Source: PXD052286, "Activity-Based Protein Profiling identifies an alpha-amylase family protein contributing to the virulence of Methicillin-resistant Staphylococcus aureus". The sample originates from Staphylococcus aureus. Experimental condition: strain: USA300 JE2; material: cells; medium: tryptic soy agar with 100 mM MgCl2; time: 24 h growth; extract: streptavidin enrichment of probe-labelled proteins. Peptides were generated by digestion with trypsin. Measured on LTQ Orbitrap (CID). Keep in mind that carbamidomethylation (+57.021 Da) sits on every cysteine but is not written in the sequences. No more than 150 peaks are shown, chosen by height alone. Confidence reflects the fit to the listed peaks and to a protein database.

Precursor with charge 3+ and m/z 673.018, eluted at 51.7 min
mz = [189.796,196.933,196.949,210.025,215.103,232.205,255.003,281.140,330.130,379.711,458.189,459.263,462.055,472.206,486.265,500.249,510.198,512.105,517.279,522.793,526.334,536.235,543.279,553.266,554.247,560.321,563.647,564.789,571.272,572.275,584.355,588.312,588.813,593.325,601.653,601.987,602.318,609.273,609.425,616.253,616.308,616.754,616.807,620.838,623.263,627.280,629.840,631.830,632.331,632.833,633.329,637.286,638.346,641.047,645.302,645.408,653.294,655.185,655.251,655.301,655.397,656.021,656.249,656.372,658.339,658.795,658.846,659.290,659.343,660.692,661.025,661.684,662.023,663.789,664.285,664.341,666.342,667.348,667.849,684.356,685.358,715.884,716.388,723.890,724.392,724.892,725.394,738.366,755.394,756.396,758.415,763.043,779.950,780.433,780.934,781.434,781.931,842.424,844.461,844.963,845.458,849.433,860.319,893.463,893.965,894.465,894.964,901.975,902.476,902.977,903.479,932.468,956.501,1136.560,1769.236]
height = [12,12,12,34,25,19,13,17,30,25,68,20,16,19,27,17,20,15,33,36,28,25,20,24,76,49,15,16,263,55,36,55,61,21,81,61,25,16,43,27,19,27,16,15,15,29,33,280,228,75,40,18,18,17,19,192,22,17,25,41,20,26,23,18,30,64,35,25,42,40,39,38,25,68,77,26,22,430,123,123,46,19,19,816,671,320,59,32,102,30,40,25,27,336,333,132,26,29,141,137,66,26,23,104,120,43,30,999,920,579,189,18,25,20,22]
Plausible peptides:
1) DVDQLLASMQGILSENKR (0.90)
Calculated mass: 2016.0310 Da
Matched intensity: 82%
Cleavages seen: 8 of 17
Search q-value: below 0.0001
Source protein: Transcriptional repressor NrdR (nrdR, P67315)
Species: Staphylococcus aureus
Measured neutral mass: 2016.032 Da
Residues whose order the peaks leave open: D1-V2, Q10-R18
Assigned peaks:
y16^2: 901.975
y16^2 isotope: 902.476
y13^2: 723.890
y13^2 isotope: 724.392
y16^2 2nd isotope: 902.977
y12^2: 667.348
y14^2: 780.433
y14^2 isotope: 780.934
y13^2 2nd isotope: 724.892
y11^2: 631.830
b5: 571.272
y11^2 isotope: 632.331
y16^2 3rd isotope: 903.479
y15^2: 844.461
y15^2 isotope: 844.963
y14^2 2nd isotope: 781.434
b6: 684.356
y12^2 isotope: 667.849
y16-17^2 isotope: 893.965
y16-17^2: 893.463
b7: 755.394
y16^3: 601.653
b5-17: 554.247
y11^2 2nd isotope: 632.833
b4: 458.189
y15^2 2nd isotope: 845.458
y16^3 isotope: 601.987
y10^2 isotope: 588.813
y13^2 3rd isotope: 725.394
b5 isotope: 572.275
y10^2: 588.312
b6 isotope: 685.358
y16-17^2 2nd isotope: 894.465
y12-18^2 2nd isotope: 659.343
y11^2 3rd isotope: 633.329
y9^2: 522.793
y12-18^2 isotope: 658.846
b7-17: 738.366
b3: 330.130
y12-18^2: 658.339
b7 isotope: 756.396
y16-17^2 3rd isotope: 894.964
b8: 842.424
y14^2 3rd isotope: 781.931
y16^3 2nd isotope: 602.318
b2: 215.103
b5-18: 553.266
b6-18: 666.342
a5: 543.279
y5-17: 616.308